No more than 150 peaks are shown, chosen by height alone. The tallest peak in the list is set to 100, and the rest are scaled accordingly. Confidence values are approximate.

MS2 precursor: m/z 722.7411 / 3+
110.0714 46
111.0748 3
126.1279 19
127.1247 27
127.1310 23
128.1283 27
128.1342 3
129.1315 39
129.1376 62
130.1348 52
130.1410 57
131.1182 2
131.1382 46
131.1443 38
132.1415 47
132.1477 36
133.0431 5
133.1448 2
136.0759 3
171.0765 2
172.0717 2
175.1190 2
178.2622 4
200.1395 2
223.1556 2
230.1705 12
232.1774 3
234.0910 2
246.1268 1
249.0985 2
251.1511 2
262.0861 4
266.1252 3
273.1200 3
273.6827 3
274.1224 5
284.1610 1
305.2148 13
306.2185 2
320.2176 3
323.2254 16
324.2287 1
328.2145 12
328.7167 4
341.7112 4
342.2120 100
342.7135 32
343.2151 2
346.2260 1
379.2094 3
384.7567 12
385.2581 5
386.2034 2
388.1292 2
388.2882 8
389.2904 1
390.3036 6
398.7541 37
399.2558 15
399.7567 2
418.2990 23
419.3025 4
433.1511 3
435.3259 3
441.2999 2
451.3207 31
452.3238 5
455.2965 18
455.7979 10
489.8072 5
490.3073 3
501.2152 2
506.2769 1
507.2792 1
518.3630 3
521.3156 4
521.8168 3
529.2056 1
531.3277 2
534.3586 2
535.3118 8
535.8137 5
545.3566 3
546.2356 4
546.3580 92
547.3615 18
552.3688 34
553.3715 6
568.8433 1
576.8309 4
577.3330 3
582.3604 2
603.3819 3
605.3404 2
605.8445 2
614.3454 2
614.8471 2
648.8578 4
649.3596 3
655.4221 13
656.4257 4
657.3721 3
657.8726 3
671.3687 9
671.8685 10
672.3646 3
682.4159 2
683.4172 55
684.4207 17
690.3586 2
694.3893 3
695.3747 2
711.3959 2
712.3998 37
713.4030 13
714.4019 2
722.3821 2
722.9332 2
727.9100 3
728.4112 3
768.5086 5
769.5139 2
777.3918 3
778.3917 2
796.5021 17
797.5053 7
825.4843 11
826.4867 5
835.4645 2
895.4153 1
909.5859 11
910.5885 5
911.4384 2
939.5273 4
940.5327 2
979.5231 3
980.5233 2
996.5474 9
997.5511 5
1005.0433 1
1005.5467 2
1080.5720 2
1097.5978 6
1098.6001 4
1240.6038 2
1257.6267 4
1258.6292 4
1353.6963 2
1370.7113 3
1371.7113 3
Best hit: (+304.21)-IQHILC(+57.02)TGNLC(+57.02)TK(+304.21)
Reliability: 0.99
PTMs: a TMTpro tag on the N-terminus, carbamidomethylation on C6, carbamidomethylation on C11 and a TMTpro tag on K13; Molecular formula: C81[13C]14H162N22[15N]4O26S2; Intensity explained: 88%; Backbone bonds with an ion: 12 of 12; Source protein: Vacuolar protein sorting-associated protein 29 (Vps29, Q9QZ88); Residues: 31-43
Interpreted peaks: 451.3207 is y1; 552.3688 is y2; 712.3998 is y3; 825.4843 is y4; 939.5273 is y5; 996.5474 is y6; 1097.5978 is y7; 1257.6267 is y8; 1370.7113 is y9; 418.2990 is b1; 546.3580 is b2; 683.4172 is b3; 342.2120 is b3(2+); 796.5021 is b4; 398.7541 is b4(2+); 909.5859 is b5; 455.2965 is b5(2+); 535.3118 is b6(2+); 614.3454 is b8(2+); 671.3687 is b9(2+); 727.9100 is b10(2+); 534.3586 is y2-H2O; 694.3893 is y3-H2O; 695.3747 is y3-NH3; 979.5231 is y6-NH3; 1080.5720 is y7-NH3; 1240.6038 is y8-NH3; 1353.6963 is y9-NH3; 576.8309 is b7-H2O(2+); 605.3404 is b8-H2O(2+); 390.3036 is a1; 518.3630 is a2; 655.4221 is a3; 768.5086 is a4; 172.0717 is int. GN; 223.1556 is int. HI-CO; 234.0910 is int. C(+57.02)T-CO; 246.1268 is int. LC(+57.02)-CO; 251.1511 is int. HI; 262.0861 is int. C(+57.02)T; 266.1252 is int. QH; 273.1200 is int. TGN; 274.1224 is int. LC(+57.02); 379.2094 is int. QHI; 386.2034 is int. TGNL; 433.1511 is int. C(+57.02)TGN; 110.0714 is imm(H); 133.0431 is imm(C(cam)); 305.2148 is tag ion; 126.1279 is reporter; 127.1247 is reporter; 127.1310 is reporter; 128.1283 is reporter; 128.1342 is reporter; 129.1315 is reporter; 129.1376 is reporter; 130.1348 is reporter; 130.1410 is reporter; 131.1382 is reporter; 131.1443 is reporter; 132.1415 is reporter; 132.1477 is reporter; 133.1448 is reporter; 111.0748 is imm(H) isotope; 306.2185 is tag ion isotope; 342.7135 is b3(2+) isotope; 343.2151 is b3(2+) 2nd isotope; 399.2558 is b4(2+) isotope; 399.7567 is b4(2+) 2nd isotope; 419.3025 is b1 isotope; 452.3238 is y1 isotope; 455.7979 is b5(2+) isotope; 535.8137 is b6(2+) isotope; 547.3615 is b2 isotope; 553.3715 is y2 isotope; 577.3330 is b7-H2O(2+) isotope; 605.8445 is b8-H2O(2+) isotope; 614.8471 is b8(2+) isotope; 656.4257 is a3 isotope; 671.8685 is b9(2+) isotope; 672.3646 is b9(2+) 2nd isotope; 684.4207 is b3 isotope; 713.4030 is y3 isotope; 714.4019 is y3 2nd isotope; 728.4112 is b10(2+) isotope; 769.5139 is a4 isotope; 797.5053 is b4 isotope; 826.4867 is y4 isotope; 910.5885 is b5 isotope; 940.5327 is y5 isotope; 980.5233 is y6-NH3 isotope; 997.5511 is y6 isotope; 1098.6001 is y7 isotope; 1258.6292 is y8 isotope; 1371.7113 is y9 isotope

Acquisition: The analysed material came from Mus musculus. Experimental condition: material: heart. Digestion was done with trypsin. Fragmentation: HCD; instrument: Orbitrap Fusion Lumos.